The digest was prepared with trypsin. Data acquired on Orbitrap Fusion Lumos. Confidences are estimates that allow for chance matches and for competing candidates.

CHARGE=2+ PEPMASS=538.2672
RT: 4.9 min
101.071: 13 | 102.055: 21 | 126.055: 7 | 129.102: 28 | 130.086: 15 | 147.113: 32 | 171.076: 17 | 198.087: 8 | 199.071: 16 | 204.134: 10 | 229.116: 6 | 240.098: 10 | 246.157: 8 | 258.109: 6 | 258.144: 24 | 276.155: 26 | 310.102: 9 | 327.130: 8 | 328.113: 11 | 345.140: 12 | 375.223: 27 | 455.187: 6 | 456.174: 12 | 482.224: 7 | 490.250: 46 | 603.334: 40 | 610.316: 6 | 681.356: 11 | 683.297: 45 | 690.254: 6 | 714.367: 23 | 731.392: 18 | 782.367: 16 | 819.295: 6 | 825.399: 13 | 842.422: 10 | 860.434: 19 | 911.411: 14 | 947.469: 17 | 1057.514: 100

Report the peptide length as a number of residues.
Residues: 9.

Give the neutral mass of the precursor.
The m/z less the proton mass (1.00728), all multiplied by 2, is 1074.520 Da.

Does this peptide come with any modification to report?
No, none to report.

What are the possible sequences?
QSEQLDVEK - confident

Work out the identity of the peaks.
101.071 a1
102.055 immonium E
129.102 y1-18
130.086 y1-17
147.113 y1
198.087 b2-18
199.071 b2-17
229.116 int(LD)
240.098 int(EQ-18)
258.109 int(EQ)
258.144 y2-18
276.155 y2
327.130 b3-18
328.113 b3-17
345.140 b3
375.223 y3
455.187 b4-18
456.174 b4-17
490.250 y4
603.334 y5
683.297 b6-18
714.367 y6-17
731.392 y6
782.367 b7-18
842.422 y7-18
860.434 y7
911.411 b8-18
947.469 y8

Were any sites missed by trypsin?
There are none.

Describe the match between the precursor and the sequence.
Theoretical m/z 538.2669; mass error +0.5 ppm.